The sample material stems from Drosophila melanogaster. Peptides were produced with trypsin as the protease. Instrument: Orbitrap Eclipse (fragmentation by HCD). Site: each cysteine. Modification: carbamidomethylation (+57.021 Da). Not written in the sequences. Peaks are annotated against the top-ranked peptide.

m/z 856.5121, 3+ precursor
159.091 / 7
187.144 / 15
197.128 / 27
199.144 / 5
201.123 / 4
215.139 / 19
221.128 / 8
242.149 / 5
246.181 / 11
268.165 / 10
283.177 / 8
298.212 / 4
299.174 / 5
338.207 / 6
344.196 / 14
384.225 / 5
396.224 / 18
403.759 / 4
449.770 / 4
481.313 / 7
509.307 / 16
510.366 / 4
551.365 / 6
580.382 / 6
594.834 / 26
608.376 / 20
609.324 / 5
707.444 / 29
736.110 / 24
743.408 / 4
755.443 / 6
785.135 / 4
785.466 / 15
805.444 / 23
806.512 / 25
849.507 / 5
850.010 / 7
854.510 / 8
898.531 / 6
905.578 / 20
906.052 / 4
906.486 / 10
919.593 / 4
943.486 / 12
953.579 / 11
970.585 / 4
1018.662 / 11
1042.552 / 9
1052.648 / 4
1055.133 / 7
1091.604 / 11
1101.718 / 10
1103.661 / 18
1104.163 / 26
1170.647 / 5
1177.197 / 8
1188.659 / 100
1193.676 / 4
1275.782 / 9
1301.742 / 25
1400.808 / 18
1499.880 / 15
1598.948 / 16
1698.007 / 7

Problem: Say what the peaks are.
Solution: {"y2 +VK": 246.181, "y5 +YAE": 609.324, "y7 +PV": 805.444, "y8 +T": 906.486, "y10 +GK": 1091.604, "y11 +P": 1188.659, "y11++": 594.834, "y12 +L": 1301.742, "y13 +V": 1400.808, "y14 +V": 1499.880, "y15 +V": 1598.948, "y16 +V": 1698.007, "y16++": 849.507, "y17++ +L": 906.052, "y20++ +GLQ": 1055.133, "y21++ +P": 1103.661, "y21+++": 736.110, "y22++ +F": 1177.197, "y22+++": 785.135, "b2 +IT": 215.139, "y11-H2O": 1170.647, "b2-H2O": 197.128, "b3-H2O": 344.196, "a2": 187.144, "int(VV)": 199.144, "int(LQ)": 242.149, "int(PGL)": 268.165, "int(PGK)": 283.177, "int(VVV)": 298.212, "int(PGKT)": 384.225, "int(PGLQ)": 396.224, "int(PGLQL)": 509.307, "int(PGLQLV)": 608.376, "y16++ isotope": 850.010, "y21++ isotope": 1104.163}

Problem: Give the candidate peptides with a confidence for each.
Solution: ITFPGLQLVVVVLPGKTPVYAEVK
Reliability: 0.99